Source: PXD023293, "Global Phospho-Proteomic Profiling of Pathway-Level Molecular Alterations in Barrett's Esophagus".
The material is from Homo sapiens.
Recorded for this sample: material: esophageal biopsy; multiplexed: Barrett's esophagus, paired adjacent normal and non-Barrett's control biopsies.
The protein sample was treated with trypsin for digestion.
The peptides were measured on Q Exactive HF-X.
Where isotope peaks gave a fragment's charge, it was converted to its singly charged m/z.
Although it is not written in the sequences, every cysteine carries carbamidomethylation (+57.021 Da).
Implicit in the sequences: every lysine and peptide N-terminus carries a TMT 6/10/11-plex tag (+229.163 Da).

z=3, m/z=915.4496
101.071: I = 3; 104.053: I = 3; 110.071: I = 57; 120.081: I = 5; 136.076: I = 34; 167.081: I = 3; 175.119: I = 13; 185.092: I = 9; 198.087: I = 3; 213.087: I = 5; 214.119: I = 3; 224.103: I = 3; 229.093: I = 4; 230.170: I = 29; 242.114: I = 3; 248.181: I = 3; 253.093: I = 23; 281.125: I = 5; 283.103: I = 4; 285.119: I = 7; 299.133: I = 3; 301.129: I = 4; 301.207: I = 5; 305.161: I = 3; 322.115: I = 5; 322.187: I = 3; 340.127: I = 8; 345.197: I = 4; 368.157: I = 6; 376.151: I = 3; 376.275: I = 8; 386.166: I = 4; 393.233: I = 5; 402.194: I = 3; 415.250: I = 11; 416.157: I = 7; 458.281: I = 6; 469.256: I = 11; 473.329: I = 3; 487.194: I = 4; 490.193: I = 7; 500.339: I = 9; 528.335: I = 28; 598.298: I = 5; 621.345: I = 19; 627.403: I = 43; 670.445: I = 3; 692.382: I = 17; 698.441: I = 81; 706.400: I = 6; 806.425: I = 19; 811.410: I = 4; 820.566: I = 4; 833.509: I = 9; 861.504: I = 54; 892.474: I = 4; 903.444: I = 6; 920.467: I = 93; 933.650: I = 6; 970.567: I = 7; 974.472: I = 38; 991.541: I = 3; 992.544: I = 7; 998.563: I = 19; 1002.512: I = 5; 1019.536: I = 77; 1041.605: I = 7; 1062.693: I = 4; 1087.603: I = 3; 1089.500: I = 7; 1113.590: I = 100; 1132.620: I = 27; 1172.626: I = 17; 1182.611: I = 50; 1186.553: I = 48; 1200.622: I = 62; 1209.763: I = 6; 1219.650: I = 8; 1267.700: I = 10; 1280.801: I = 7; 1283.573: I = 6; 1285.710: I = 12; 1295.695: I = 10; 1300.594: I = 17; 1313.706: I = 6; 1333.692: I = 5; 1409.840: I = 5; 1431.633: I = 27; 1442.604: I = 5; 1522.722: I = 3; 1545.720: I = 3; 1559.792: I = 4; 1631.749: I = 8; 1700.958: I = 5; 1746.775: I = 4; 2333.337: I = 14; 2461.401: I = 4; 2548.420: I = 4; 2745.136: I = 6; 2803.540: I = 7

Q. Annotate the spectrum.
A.
175.119 y1
322.187 y2
469.256 y3
598.298 y4
811.410 y6
974.472 y7
1089.500 y8
1186.553 y9
1300.594 y10
1431.633 y11
1631.749 y13
1746.775 y14
301.207 b1
415.250 b2
528.335 b3
627.403 b4
698.441 b5
861.504 b6
998.563 b7
1113.590 b8
1200.622 b9
1313.706 b10
305.161 y2-NH3
1283.573 y10-NH3
1182.611 b9-H2O
1295.695 b10-H2O
500.339 a3
670.445 a5
833.509 a6
970.567 a7
1172.626 a9
1285.710 a10
185.092 int(PD-CO)
213.087 int(PD)
214.119 int(NV)
253.093 int(HD)
301.129 int(YH)
322.115 int(HDS-H2O)
340.127 int(HDS)
376.151 int(PDY)
416.157 int(YHD)
487.194 int(AYHD)
490.193 int(NPDY)
104.053 Imm-M
110.071 Imm-H
120.081 Imm-F
136.076 Imm-Y
230.170 tag ion

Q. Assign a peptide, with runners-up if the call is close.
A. ANIVAYHDSIMNPDYNVEFFR - 99%

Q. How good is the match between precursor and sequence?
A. A theoretical m/z of 915.4495 puts the error at +0.1 ppm.

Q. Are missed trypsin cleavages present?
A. None.

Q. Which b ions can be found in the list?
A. b1, b2, b3, b4, b5, b6, b7, b8, b9 and b10.